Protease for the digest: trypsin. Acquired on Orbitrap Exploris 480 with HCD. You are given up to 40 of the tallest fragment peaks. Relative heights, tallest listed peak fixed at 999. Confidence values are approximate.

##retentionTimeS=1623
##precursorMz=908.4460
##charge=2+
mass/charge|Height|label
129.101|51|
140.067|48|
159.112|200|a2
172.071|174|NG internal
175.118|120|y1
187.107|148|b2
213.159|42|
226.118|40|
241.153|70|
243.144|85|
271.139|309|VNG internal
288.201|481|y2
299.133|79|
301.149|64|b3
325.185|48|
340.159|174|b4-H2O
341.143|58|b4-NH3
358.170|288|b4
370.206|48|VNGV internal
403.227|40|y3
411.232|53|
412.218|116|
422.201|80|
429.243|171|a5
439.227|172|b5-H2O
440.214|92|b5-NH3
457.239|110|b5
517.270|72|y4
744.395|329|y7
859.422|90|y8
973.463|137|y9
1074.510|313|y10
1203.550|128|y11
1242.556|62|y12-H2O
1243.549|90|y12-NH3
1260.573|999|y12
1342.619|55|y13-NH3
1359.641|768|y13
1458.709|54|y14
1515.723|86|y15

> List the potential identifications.
SVNGVVGETNDGGINDIR (prob. 0.99)